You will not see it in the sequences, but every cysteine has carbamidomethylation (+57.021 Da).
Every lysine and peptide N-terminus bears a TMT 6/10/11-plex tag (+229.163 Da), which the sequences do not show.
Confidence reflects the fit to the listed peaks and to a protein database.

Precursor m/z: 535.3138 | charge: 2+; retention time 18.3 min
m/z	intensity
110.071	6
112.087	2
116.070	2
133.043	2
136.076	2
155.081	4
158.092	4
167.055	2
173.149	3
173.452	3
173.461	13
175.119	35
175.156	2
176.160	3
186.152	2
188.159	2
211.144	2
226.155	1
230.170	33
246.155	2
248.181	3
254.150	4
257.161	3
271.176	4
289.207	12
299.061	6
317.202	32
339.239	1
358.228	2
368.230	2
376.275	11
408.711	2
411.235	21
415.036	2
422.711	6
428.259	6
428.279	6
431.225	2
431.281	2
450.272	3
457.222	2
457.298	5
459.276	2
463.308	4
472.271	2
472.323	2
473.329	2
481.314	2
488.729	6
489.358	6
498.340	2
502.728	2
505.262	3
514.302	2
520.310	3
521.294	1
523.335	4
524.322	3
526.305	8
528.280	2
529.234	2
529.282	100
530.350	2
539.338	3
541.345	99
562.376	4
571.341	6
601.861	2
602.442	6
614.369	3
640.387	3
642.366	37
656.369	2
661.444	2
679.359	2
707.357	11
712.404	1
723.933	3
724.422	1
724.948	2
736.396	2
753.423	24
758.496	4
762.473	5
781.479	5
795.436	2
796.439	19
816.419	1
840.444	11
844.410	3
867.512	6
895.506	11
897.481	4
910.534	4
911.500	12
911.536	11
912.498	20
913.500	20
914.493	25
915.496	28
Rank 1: SPDLPGVR
Conf.: almost certain
Other possibilities: none
Elemental formula: C44[13C]4H81N12[15N]O14 | Calculated monoisotopic mass: 1068.6130 Da | Precursor mass error: -0.0 ppm | Intensity explained: 58% | Bonds covered: 6 of 7 | Observed mass: 1068.613 Da | Residues the ladder does not order: P5-G6
Ion assignments:
  112.087 imm. R-NH3
  155.081 PG internal
  158.092 y1-NH3
  175.119 y1
  211.144 LP internal
  230.170 intact tag
  254.150 PGV internal
  257.161 y2-NH3
  271.176 y5++
  289.207 a1
  317.202 b1
  411.235 y4-NH3
  428.259 y4
  524.322 y5-NH3
  526.305 parent-H2O++
  529.282 b3
  541.345 y5
  614.369 a4
  642.366 b4
  656.369 y6
  736.396 y7-NH3
  753.423 y7
  796.439 b6
  867.512 a7
  895.506 b7

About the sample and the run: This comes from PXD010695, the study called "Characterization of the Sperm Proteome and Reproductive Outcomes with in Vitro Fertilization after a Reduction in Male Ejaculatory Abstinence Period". The biological material was derived from Homo sapiens. Recorded for this sample: material: sperm from semen; clinical group: normal. Cleavage enzyme: trypsin. Which instrument and fragmentation? Orbitrap Fusion and HCD.